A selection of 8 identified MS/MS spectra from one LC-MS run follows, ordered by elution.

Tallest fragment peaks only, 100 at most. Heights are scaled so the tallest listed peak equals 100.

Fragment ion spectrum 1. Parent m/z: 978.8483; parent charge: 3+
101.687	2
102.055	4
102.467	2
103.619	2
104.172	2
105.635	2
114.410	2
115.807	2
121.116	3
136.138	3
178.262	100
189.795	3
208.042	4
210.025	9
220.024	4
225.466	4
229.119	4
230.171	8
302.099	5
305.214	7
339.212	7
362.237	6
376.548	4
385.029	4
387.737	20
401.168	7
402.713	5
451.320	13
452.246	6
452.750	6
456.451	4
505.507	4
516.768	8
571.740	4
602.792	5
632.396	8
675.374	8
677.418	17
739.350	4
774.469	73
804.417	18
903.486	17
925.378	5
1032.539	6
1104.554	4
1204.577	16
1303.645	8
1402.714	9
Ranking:
  [+304.2071]-GQGGAEVEGDVVVEGSGESLPPEK[+304.2071] (prob. 90%)
Calculated monoisotopic mass: 2933.5115 Da
Share of listed intensity explained: 51%
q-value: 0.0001
From protein: A-kinase anchor protein 12 (Akap12, Q9WTQ5)
Position in protein: 407-430
Labelled peaks: 102.055 [immonium E], 229.119 [int(EV)], 302.099 [int(EGD)], 305.214 [intact tag], 339.212 [y3²⁺], 362.237 [b1], 387.737 [y4²⁺], 401.168 [int(VEGD)], 451.320 [y1], 675.374 [b5], 677.418 [y3], 774.469 [y4], 804.417 [b6], 903.486 [b7], 1204.577 [b10], 1303.645 [b11], 1402.714 [b12]

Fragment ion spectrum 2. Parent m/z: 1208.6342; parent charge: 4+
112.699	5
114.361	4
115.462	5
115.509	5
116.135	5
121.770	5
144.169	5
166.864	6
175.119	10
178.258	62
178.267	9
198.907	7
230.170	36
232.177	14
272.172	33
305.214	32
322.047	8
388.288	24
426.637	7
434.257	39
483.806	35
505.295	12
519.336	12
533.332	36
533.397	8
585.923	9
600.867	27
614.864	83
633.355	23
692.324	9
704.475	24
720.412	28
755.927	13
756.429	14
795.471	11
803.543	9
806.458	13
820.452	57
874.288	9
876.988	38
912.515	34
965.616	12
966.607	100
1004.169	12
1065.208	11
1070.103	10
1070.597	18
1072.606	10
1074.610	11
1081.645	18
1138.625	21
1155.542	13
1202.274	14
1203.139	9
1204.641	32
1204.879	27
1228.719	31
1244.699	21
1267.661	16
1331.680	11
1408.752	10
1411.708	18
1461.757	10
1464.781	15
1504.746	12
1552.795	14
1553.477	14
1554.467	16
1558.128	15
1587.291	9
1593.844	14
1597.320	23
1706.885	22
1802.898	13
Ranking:
  [+304.2071]-EAQK[+304.2071]YPNAELAWC[+57.0215]QEEHK[+304.2071]NQGYYDYVK[+304.2071]PR (prob. 99%)
Calculated monoisotopic mass: 4830.4970 Da
Share of listed intensity explained: 58%
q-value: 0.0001
From protein: 2-oxoglutarate dehydrogenase complex component E1 (Ogdh, Q60597)
Position in protein: 944-972
Labelled peaks: 175.119 [y1], 272.172 [y2], 305.214 [intact tag], 434.257 [b1], 483.806 [y5²⁺], 505.295 [b2], 533.332 [b4²⁺], 614.864 [b5²⁺], 633.355 [b3], 704.475 [y3], 720.412 [b7²⁺], 755.927 [b8²⁺], 756.429 [b8²⁺ iso1], 795.471 [int(AQK[+304.2071]Y)], 803.543 [y4], 820.452 [b9²⁺], 876.988 [b10²⁺], 912.515 [b11²⁺], 966.607 [y5], 1070.103 [y12²⁺], 1070.597 [y12²⁺ iso1], 1138.625 [y13²⁺], 1203.139 [y14²⁺], 1228.719 [b5], 1244.699 [y7], 1267.661 [y15²⁺], 1411.708 [y17²⁺], 1464.781 [y9], 1504.746 [y18²⁺], 1706.885 [y11]

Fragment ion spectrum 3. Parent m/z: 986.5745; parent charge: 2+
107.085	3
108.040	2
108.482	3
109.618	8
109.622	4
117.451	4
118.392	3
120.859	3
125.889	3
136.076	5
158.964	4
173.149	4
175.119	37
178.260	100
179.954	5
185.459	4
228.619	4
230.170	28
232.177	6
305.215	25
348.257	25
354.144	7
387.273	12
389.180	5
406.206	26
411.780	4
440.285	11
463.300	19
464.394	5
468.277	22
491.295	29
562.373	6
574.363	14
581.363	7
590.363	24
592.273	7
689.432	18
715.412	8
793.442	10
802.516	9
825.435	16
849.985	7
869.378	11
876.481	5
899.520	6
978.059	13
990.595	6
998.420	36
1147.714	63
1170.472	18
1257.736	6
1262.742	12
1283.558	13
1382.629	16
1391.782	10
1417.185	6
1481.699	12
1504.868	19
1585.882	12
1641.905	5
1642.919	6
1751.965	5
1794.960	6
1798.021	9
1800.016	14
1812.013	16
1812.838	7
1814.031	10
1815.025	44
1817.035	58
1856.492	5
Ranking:
  [+304.2071]-YLEDK[+304.2071]AQELVR (prob. 99%)
Calculated monoisotopic mass: 1971.1286 Da
Share of listed intensity explained: 33%
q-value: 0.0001
From protein: Laminin subunit beta-1 (Lamb1, P02469)
Position in protein: 1753-1763
Labelled peaks: 136.076 [immonium Y], 175.119 [y1], 305.215 [intact tag], 387.273 [y3], 440.285 [a1], 468.277 [b1], 574.363 [y7²⁺], 581.363 [b2], 715.412 [y6], 793.442 [b8²⁺], 825.435 [b4], 849.985 [b9²⁺], 899.520 [b10²⁺], 978.059 [prec-NH3²⁺], 1147.714 [y7], 1257.736 [b5], 1262.742 [y8], 1391.782 [y9], 1504.868 [y10], 1585.882 [b8], 1798.021 [b10]
Probably mixed in: [+304.2071]-WVVIGDENYGEGSSR (2+, m/z 986.49): 406.206 [y4], 590.363 [b2], 592.273 [y6], 689.432 [b3], 802.516 [b4], 869.378 [y8], 998.420 [y9], 1170.472 [y11], 1283.558 [y12], 1382.629 [y13], 1481.699 [y14]

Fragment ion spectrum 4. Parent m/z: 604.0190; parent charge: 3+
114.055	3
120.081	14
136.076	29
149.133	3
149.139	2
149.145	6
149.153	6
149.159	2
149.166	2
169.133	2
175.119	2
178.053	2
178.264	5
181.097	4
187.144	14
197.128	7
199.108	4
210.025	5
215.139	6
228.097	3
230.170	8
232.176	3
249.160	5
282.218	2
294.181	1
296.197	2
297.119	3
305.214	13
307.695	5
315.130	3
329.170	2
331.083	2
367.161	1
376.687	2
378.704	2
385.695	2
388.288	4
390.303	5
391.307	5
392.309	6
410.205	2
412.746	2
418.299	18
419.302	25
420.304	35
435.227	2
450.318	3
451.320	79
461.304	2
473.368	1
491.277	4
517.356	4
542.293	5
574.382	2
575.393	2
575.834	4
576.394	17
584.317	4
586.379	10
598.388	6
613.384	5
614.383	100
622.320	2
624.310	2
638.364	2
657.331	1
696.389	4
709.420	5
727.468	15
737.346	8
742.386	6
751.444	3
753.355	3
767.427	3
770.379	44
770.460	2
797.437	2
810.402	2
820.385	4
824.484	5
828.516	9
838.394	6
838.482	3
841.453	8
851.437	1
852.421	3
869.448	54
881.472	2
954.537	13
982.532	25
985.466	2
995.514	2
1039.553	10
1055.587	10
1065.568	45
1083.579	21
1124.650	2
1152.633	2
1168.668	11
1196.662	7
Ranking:
  [+42.0106]-ANSLRGEVLTLYK[+304.2071] (prob. 99%)
Calculated monoisotopic mass: 1809.0321 Da
Share of listed intensity explained: 64%
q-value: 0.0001
From protein: Electron transfer flavoprotein regulatory factor 1 (Etfrf1, Q91V16)
Position in protein: 2-14
Labelled peaks: 114.055 [b1], 136.076 [immonium Y], 187.144 [int(LT-CO)], 197.128 [int(LT-H2O)], 215.139 [int(LT)], 228.097 [b2], 297.119 [b3-H2O], 305.214 [intact tag], 307.695 [y2²⁺], 315.130 [b3], 376.687 [b7-H2O²⁺], 385.695 [b7²⁺], 410.205 [b4-H2O], 435.227 [b8²⁺], 451.320 [y1], 542.293 [b10²⁺], 584.317 [b5], 614.383 [y2], 624.310 [b6-NH3], 727.468 [y3], 742.386 [a7], 753.355 [b7-NH3], 770.379 [b7], 828.516 [y4], 841.453 [a8], 851.437 [b8-H2O], 852.421 [b8-NH3], 869.448 [b8], 954.537 [a9], 982.532 [b9], 1055.587 [a10], 1065.568 [b10-H2O], 1083.579 [b10], 1168.668 [a11], 1196.662 [b11]

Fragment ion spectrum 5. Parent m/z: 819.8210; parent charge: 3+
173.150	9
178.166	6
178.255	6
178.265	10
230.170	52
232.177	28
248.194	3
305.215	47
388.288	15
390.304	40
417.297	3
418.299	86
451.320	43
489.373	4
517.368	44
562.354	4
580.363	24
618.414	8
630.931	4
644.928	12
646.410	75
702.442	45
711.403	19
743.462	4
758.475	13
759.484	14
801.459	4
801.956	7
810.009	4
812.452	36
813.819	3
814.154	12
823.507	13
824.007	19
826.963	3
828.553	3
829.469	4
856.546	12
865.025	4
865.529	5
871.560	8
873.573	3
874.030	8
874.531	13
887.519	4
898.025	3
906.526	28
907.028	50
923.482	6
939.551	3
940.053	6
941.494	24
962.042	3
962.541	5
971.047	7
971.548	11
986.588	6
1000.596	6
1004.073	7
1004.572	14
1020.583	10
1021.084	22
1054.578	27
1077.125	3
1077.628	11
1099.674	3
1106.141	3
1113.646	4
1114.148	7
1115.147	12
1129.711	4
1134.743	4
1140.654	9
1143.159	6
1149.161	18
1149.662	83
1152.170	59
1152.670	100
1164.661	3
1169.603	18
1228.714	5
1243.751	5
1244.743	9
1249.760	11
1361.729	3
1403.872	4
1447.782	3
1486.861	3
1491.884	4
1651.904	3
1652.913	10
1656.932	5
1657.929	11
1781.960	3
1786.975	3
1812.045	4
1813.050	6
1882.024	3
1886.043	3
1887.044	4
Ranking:
  [+304.2071]-IVEPLK[+304.2071]DIETMEK[+304.2071] (prob. 99%)
Calculated monoisotopic mass: 2456.4382 Da
Share of listed intensity explained: 59%
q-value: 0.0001
From protein: Titin (Ttn, A2ASS6)
Position in protein: 14525-14537
Labelled peaks: 305.215 [intact tag], 390.304 [a1], 418.299 [b1], 451.320 [y1], 489.373 [a2], 517.368 [b2], 562.354 [y2-H2O], 580.363 [y2], 618.414 [a3], 644.928 [b6²⁺], 646.410 [b3], 702.442 [b7²⁺], 711.403 [y3], 743.462 [b4], 758.475 [int(PLK[+304.2071]D)], 801.459 [y8²⁺], 801.956 [y8²⁺ iso1], 812.452 [y4], 813.819 [prec-H2O³⁺], 823.507 [b9²⁺], 824.007 [b9²⁺ iso1], 828.553 [a5], 856.546 [b5], 865.025 [b10-H2O²⁺], 865.529 [b10-H2O²⁺ iso1], 871.560 [int(PLK[+304.2071]DI)], 874.030 [b10²⁺], 874.531 [b10²⁺ iso1], 906.526 [y10²⁺], 907.028 [y10²⁺ iso1], 923.482 [y5-H2O], 939.551 [b11²⁺], 940.053 [b11²⁺ iso1], 941.494 [y5], 962.042 [y11-H2O²⁺], 962.541 [y11-NH3²⁺], 971.047 [y11²⁺], 971.548 [y11²⁺ iso1], 1000.596 [int(PLK[+304.2071]DIE)], 1004.073 [b12²⁺], 1004.572 [b12²⁺ iso1], 1020.583 [y12²⁺], 1021.084 [y12²⁺ iso1], 1054.578 [y6], 1169.603 [y7], 1403.872 [b7], 1812.045 [y10], 1813.050 [y10 iso1]

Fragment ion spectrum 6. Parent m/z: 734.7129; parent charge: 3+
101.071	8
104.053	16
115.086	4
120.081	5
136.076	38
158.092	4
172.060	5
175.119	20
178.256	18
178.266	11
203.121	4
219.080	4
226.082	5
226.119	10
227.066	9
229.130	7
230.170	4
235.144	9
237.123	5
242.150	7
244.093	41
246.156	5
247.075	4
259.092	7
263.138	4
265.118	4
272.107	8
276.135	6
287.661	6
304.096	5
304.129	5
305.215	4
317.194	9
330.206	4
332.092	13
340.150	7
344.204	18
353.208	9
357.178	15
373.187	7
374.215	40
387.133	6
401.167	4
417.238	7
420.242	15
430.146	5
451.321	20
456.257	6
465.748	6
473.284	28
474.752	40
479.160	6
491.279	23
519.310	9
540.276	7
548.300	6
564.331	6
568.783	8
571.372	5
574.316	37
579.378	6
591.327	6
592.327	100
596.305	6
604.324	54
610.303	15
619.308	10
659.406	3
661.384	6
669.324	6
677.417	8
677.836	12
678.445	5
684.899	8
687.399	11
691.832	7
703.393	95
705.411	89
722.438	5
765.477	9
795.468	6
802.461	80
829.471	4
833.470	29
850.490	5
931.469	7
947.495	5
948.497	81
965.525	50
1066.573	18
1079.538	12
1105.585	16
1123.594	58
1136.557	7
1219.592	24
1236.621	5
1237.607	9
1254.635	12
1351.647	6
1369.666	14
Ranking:
  [+304.2071]-DATLQDMGTYVVMVGAAR (prob. 99%)
Calculated monoisotopic mass: 2201.1145 Da
Share of listed intensity explained: 76%
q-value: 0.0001
From protein: Titin (Ttn, A2ASS6)
Position in protein: 14401-14418
Labelled peaks: 101.071 [immonium Q], 104.053 [immonium M], 136.076 [immonium Y], 158.092 [y1-NH3], 175.119 [y1], 219.080 [int(DM-CO)], 229.130 [y2-NH3], 235.144 [int(YV-CO)], 237.123 [int(TY-CO)], 242.150 [int(LQ)], 244.093 [int(QD)], 246.156 [y2], 247.075 [int(DM)], 263.138 [int(YV)], 265.118 [int(TY)], 304.096 [int(DMG)], 305.215 [intact tag], 317.194 [y3], 357.178 [int(LQD)], 374.215 [y4], 420.242 [b1], 456.257 [y5-NH3], 473.284 [y5], 474.752 [y9-NH3²⁺], 491.279 [b2], 564.331 [a3], 574.316 [b3-H2O], 592.327 [b3], 604.324 [y6], 619.308 [y12-NH3²⁺], 677.417 [a4], 687.399 [b4-H2O], 703.393 [y7], 705.411 [b4], 802.461 [y8], 833.470 [b5], 931.469 [b6-NH3], 948.497 [b6], 965.525 [y9], 1066.573 [y10], 1079.538 [b7], 1105.585 [y11-H2O], 1123.594 [y11], 1136.557 [b8], 1219.592 [b9-H2O], 1236.621 [y12-H2O], 1237.607 [b9], 1254.635 [y12], 1351.647 [y13-H2O], 1369.666 [y13]

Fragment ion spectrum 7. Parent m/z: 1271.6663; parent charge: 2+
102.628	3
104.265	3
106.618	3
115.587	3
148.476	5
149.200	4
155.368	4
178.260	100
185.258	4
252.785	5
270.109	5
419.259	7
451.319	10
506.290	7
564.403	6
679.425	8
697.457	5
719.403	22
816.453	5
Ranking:
  [+304.2071]-NSVNPVWNEGFEWDLK[+304.2071] (prob. 90%)
Calculated monoisotopic mass: 2541.3149 Da
Share of listed intensity explained: 31%
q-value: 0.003
From protein: Dysferlin (Dysf, Q9ESD7)
Position in protein: 40-55
Labelled peaks: 419.259 [b1], 451.319 [y1], 506.290 [b2], 564.403 [y2], 679.425 [y3], 719.403 [b4], 816.453 [b5]

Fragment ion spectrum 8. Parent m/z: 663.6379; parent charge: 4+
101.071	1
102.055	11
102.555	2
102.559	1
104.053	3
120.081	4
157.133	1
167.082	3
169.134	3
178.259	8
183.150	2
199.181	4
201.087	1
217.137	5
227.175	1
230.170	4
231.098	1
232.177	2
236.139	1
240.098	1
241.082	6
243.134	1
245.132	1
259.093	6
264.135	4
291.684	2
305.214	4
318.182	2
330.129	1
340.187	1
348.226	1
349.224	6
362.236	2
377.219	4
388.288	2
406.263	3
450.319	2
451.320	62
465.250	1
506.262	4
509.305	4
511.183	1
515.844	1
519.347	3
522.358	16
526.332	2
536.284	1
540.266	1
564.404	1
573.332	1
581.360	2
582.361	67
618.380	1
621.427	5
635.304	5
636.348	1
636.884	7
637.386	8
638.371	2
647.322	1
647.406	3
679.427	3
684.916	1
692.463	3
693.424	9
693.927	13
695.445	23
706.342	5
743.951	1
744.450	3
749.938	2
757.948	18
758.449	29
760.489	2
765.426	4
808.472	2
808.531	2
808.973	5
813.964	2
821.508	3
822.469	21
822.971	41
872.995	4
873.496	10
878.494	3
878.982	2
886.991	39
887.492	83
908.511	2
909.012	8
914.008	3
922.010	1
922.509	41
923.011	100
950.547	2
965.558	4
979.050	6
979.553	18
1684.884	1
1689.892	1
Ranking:
  [+304.2071]-TLQILRENLEEEAIIMK[+304.2071] (prob. 99%)
Calculated monoisotopic mass: 2650.5225 Da
Share of listed intensity explained: 61%
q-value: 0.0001
From protein: NADH dehydrogenase [ubiquinone] 1 alpha subcomplex subunit 13 (Ndufa13, Q9ERS2)
Position in protein: 83-99
Labelled peaks: 101.071 [immonium Q], 102.055 [immonium E], 104.053 [immonium M], 291.684 [y2²⁺], 305.214 [intact tag], 330.129 [int(EEA)], 348.226 [y3²⁺], 406.263 [b1], 451.320 [y1], 519.347 [b2], 582.361 [y2], 636.884 [b8²⁺], 637.386 [b8²⁺ iso1], 647.406 [b3], 684.916 [b9-NH3²⁺], 693.424 [b9²⁺], 693.927 [b9²⁺ iso1], 695.445 [y3], 757.948 [b10²⁺], 758.449 [b10²⁺ iso1], 760.489 [b4], 808.531 [y4], 822.469 [b11²⁺], 822.971 [b11²⁺ iso1], 886.991 [b12²⁺], 887.492 [b12²⁺ iso1], 922.509 [b13²⁺], 979.050 [b14²⁺]

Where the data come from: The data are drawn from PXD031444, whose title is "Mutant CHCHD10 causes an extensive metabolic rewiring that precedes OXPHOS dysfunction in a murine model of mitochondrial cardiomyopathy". Taxon: Mus musculus. Sample details: material: heart. The sample was digested using trypsin. Spectra from Orbitrap Fusion Lumos, fragmentation method HCD.